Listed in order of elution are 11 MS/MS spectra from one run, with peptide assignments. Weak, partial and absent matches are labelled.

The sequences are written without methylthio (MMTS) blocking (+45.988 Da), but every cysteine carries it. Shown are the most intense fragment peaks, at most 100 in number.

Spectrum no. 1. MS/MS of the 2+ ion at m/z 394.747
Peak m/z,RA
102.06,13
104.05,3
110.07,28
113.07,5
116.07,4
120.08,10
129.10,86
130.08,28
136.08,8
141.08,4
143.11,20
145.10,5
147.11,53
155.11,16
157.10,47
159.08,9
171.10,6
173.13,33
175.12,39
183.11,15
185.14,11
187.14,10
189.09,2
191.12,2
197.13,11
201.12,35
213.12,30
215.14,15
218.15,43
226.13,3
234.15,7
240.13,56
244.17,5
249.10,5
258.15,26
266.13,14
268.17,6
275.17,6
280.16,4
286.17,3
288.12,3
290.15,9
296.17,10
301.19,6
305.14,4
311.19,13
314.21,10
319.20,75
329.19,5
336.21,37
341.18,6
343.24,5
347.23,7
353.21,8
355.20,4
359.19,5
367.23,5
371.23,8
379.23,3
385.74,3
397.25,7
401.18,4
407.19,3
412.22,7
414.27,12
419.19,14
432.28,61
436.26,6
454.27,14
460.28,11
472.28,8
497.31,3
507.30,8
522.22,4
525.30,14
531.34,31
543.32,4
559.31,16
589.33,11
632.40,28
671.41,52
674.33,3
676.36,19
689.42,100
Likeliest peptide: VGTVLTAK [secure]
Fragment annotation:
129.10	a(2)
130.08	y(1)-NH3
147.11	y(1)
159.08	internal GT
187.14	internal LT-CO
197.13	internal LT-H2O
201.12	y(2)-NH3
215.14	internal LT
218.15	y(2)
240.13	b(3)-H2O
258.15	b(3)
301.19	y(3)-H2O
314.21	internal TVL
319.20	y(3)
336.21	y(7)-H2O^2+
385.74	p-H2O^2+
414.27	y(4)-H2O
432.28	y(4)
632.40	y(6)
671.41	y(7)-H2O
689.42	y(7)

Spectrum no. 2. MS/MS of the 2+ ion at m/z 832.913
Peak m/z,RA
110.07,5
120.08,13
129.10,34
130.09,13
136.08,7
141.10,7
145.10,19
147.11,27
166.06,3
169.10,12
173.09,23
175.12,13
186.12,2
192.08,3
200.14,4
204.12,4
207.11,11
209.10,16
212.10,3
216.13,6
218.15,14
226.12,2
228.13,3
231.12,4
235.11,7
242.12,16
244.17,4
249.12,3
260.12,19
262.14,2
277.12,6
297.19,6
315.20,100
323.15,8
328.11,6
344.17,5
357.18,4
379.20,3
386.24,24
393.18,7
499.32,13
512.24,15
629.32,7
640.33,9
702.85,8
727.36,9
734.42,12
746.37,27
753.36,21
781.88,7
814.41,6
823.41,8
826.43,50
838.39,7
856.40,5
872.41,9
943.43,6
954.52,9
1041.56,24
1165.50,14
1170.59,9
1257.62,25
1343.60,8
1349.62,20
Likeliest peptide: TASFSESKPDDIAPAK picked at isotope +1 [secure]
Fragment annotation:
120.08	immonium F
129.10	y(1)-H2O
130.09	y(1)-NH3
141.10	internal AP-CO
145.10	a(2)
147.11	y(1)
169.10	internal AP
173.09	b(2)
200.14	y(2)-H2O
207.11	internal SF-CO
216.13	internal SK
218.15	y(2)
235.11	internal SF
260.12	b(3)
297.19	y(3)-H2O
315.20	y(3)
328.11	internal PDD
386.24	y(4)
393.18	internal ASFS
499.32	y(5)
512.24	internal PDDIA
629.32	y(12)^2+
702.85	y(13)^2+
746.37	y(14)^2+
781.88	y(15)^2+
823.41	p-H2O^2+
826.43	y(8)
838.39	b(8)
954.52	y(9)
1041.56	y(10)
1165.50	b(11)
1170.59	y(11)
1257.62	y(12)
1349.62	b(13)

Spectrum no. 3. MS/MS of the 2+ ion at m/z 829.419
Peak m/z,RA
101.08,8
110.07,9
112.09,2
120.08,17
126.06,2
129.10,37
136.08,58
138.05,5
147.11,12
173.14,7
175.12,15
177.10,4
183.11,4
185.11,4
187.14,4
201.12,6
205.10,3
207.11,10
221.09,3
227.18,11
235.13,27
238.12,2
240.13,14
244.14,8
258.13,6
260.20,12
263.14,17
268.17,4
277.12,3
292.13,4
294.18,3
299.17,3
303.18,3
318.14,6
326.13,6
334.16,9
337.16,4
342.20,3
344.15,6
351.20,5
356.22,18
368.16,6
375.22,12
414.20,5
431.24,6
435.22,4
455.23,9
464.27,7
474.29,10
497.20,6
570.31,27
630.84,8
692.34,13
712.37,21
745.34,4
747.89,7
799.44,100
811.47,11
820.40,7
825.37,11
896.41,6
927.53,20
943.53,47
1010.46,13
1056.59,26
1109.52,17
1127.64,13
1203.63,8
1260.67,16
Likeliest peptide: VYATIVNAGSNTDGFK picked at isotope +1 [probable]
Fragment annotation:
120.08	immonium F
136.08	immonium Y
147.11	y(1)
263.14	b(2)
294.18	y(2)
351.20	y(3)
435.22	b(4)
820.40	p-NH3^2+
825.37	y(8)
896.41	y(9)
1010.46	y(10)
1109.52	y(11)

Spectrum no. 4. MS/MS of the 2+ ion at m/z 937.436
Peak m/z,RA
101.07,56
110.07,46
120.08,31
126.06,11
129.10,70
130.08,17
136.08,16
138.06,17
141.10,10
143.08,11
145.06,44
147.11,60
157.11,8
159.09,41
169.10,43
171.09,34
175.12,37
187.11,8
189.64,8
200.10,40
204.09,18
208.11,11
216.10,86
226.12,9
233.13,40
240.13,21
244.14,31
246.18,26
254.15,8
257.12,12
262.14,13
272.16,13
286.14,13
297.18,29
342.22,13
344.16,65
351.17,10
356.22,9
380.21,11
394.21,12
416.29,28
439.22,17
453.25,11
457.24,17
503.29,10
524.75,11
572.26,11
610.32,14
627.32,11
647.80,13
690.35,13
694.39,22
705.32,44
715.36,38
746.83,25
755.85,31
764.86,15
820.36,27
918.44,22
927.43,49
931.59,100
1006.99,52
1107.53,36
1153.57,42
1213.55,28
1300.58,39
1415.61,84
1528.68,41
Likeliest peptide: SGAQLDSCEFKEDGLVK picked at isotope +2 [secure]
Fragment annotation:
101.07	immonium Q
120.08	immonium F
145.06	b(2)
147.11	y(1)
216.10	b(3)
246.18	y(2)
257.12	internal GAQ
286.14	internal DGL
344.16	b(4)
416.29	y(4)
439.22	b(5)-H2O
457.24	b(5)
572.26	b(6)
755.85	y(13)-H2O^2+
764.86	y(13)^2+
820.36	y(14)-NH3^2+
927.43	p-H2O^2+
1213.55	y(10)
1300.58	y(11)
1415.61	y(12)
1528.68	y(13)

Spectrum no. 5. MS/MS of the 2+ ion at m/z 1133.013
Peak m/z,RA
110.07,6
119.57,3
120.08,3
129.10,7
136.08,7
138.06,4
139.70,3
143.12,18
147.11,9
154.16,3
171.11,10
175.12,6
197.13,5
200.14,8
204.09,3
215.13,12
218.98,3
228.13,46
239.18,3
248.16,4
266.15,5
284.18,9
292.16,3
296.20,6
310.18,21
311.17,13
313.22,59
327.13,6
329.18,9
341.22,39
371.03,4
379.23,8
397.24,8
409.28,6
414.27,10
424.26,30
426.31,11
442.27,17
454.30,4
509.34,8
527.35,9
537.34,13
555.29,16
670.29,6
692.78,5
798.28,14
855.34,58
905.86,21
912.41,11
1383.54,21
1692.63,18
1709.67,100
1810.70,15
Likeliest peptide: LGGILTPNDGQCHLEDNMYK picked at isotope +1 [secure]
Fragment annotation:
110.07	immonium H
129.10	y(1)-H2O
136.08	immonium Y
143.12	a(2)
147.11	y(1)
171.11	b(2)
200.14	a(3)
228.13	b(3)
292.16	y(2)-H2O
310.18	y(2)
313.22	a(4)
327.13	internal PND
341.22	b(4)
454.30	b(5)
537.34	b(6)-H2O
670.29	y(5)
855.34	y(14)^2+
905.86	y(15)^2+
912.41	y(7)
1383.54	y(11)
1692.63	y(14)-NH3
1709.67	y(14)
1810.70	y(15)

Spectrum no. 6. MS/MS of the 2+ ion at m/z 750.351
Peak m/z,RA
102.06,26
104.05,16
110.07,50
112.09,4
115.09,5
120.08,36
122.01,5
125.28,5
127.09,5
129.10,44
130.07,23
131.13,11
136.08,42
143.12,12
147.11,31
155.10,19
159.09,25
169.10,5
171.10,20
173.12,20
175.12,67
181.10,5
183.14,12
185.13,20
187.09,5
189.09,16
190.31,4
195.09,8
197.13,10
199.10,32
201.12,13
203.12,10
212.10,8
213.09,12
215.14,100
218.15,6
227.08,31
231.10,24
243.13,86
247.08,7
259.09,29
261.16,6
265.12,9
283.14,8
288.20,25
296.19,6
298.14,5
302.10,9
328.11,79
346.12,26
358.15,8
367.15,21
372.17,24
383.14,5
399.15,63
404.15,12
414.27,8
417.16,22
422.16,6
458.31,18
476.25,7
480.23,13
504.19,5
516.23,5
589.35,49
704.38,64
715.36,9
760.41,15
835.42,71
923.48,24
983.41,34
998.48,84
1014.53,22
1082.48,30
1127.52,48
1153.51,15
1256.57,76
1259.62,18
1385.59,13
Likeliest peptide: LEEEYMDMAVLR picked at isotope +1 [secure]
Fragment annotation:
102.06	immonium E
104.05	immonium M
112.09	immonium R-NH3
136.08	immonium Y
175.12	y(1)
215.14	a(2)
243.13	b(2)
247.08	internal MD
259.09	internal EE
288.20	y(2)
372.17	b(3)
422.16	internal EEY
458.31	y(4)
589.35	y(5)
704.38	y(6)
835.42	y(7)
998.48	y(8)
1127.52	y(9)
1256.57	y(10)

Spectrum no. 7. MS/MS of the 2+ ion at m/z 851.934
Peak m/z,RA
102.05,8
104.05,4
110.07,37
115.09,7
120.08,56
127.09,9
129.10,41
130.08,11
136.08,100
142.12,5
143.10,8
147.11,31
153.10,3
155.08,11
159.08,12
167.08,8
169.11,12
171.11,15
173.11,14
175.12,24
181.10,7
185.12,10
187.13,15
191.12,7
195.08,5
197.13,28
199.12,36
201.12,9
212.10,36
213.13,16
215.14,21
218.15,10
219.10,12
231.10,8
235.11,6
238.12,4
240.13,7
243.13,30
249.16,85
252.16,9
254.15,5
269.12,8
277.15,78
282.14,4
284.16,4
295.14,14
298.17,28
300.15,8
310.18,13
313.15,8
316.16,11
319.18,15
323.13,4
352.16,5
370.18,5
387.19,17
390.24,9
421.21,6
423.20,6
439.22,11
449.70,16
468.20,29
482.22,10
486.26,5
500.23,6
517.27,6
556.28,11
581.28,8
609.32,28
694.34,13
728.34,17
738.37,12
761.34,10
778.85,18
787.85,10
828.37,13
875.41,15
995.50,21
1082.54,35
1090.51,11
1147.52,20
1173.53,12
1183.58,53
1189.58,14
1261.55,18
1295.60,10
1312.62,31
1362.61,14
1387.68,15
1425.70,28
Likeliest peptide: YLLETSGSLEGLEYK picked at isotope +1 [secure]
Fragment annotation:
102.05	immonium E
136.08	immonium Y
147.11	y(1)
249.16	a(2)
277.15	b(2)
282.14	internal LEG-H2O
300.15	internal LEG
310.18	y(2)
387.19	internal GSLE
390.24	b(3)
421.21	y(3)-H2O
439.22	y(3)
609.32	y(5)
738.37	y(6)
995.50	y(9)
1082.54	y(10)
1183.58	y(11)
1295.60	y(12)-NH3
1312.62	y(12)
1425.70	y(13)

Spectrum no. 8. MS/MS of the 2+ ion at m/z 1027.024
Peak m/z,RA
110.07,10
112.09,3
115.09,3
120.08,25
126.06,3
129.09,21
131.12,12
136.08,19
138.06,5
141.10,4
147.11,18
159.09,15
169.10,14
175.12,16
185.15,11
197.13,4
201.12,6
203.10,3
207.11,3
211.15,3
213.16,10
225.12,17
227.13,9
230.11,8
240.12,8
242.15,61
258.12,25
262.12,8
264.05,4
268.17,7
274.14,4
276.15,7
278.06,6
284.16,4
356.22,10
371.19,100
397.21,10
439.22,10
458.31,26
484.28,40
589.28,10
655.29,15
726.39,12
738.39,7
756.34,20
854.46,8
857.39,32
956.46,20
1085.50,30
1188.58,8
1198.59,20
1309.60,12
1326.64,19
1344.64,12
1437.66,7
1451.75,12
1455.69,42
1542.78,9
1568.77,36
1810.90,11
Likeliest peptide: IQEIIEQLEVTTSEYEK picked at isotope +1 [secure]
Fragment annotation:
136.08	immonium Y
147.11	y(1)
201.12	internal VT
203.10	internal TT
225.12	b(2)-NH3
242.15	b(2)
276.15	y(2)
356.22	internal EII
371.19	b(3)
439.22	y(3)
484.28	b(4)
655.29	y(5)
756.34	y(6)
854.46	b(7)
857.39	y(7)
956.46	y(8)
1085.50	y(9)
1198.59	y(10)
1309.60	y(11)-NH3
1326.64	y(11)
1437.66	y(12)-H2O
1455.69	y(12)
1568.77	y(13)
1810.90	y(15)

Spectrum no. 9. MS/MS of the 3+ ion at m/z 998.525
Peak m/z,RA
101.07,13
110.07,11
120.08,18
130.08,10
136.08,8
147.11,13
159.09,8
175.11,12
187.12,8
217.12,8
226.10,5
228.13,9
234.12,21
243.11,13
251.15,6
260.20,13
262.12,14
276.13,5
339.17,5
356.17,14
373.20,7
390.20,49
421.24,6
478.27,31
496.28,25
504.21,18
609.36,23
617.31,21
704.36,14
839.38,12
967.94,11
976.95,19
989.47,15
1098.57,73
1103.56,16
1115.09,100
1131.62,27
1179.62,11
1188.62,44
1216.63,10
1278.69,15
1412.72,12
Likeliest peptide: NFQNIFPPSATLHLSNIPPSIAEEDLK picked at isotope +1 [probable]
Fragment annotation:
101.07	immonium Q
110.07	immonium H
120.08	immonium F
147.11	y(1)
228.13	internal NI
234.12	a(2)
243.11	internal QN
251.15	internal LH
260.20	y(2)
262.12	b(2)
276.13	internal FQ
504.21	b(4)
617.31	b(5)
1098.57	y(10)
1115.09	y(21)^2+
1179.62	y(22)-H2O^2+
1188.62	y(22)^2+
1412.72	y(13)

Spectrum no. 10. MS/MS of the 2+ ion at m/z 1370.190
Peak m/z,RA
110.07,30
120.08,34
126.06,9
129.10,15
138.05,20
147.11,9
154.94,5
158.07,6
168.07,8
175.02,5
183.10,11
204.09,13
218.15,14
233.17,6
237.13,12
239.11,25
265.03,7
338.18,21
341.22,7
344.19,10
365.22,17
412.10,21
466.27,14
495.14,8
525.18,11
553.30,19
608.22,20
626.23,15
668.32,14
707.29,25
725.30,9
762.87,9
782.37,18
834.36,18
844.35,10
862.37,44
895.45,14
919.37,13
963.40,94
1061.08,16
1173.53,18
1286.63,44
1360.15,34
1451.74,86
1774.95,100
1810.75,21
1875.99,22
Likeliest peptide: CDFITVHTPLLPSTTGLLNDSTFAK picked at isotope +2 [secure]
Fragment annotation:
110.07	immonium H
120.08	immonium F
129.10	y(1)-H2O
147.11	y(1)
218.15	y(2)
237.13	internal VH
239.11	internal HT
265.03	b(2)
338.18	internal TVH
341.22	internal LLN
365.22	y(3)
412.10	b(3)
466.27	y(4)
525.18	b(4)
553.30	y(5)
608.22	b(5)-H2O
626.23	b(5)
668.32	y(6)
707.29	b(6)-H2O
725.30	b(6)
782.37	y(7)
844.35	b(7)-H2O
862.37	b(7)
895.45	y(8)
963.40	b(8)
1173.53	b(10)
1286.63	b(11)
1451.74	y(14)
1774.95	y(17)
1875.99	y(18)

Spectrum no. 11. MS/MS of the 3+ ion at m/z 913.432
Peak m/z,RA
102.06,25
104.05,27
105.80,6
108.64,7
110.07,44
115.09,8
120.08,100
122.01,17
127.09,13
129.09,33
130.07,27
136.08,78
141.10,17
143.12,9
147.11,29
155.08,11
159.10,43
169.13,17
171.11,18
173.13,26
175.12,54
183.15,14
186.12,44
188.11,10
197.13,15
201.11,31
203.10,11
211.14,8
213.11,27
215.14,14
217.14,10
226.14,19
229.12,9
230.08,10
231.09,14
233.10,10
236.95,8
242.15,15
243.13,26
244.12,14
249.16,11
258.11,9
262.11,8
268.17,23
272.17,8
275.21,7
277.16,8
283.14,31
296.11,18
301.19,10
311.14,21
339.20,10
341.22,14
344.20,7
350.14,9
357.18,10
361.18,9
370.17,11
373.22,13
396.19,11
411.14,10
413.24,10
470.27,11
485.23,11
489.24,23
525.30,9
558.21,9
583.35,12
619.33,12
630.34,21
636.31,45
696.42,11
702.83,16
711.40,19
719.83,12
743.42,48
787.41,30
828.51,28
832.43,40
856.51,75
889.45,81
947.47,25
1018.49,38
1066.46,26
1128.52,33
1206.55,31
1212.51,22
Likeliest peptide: IGADGLAIWFTEEQGMEGPVFGAADR picked at isotope +1 [uncertain]; IGADGLAIWFTEEQ(deam)GMEGPVFGAADR [uncertain]
Fragment annotation, taking the likeliest candidate:
102.06	immonium E
104.05	immonium M
120.08	immonium F
143.12	a(2)
171.11	b(2)
175.12	y(1)
242.15	b(3)
258.11	internal AAD
357.18	b(4)
361.18	y(3)
396.19	b(5)-H2O
489.24	y(5)
636.31	y(6)
711.40	b(8)
832.43	y(8)
889.45	y(9)
1018.49	y(10)
1206.55	y(12)

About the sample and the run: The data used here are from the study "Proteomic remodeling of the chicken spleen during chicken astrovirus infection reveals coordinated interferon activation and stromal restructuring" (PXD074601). Biological source: Gallus gallus. Experimental condition: strain: specific-pathogen-free White Leghorn; material: spleen; time: 4 days post-infection. Proteins were proteolysed with trypsin. The measurements were made on Q Exactive.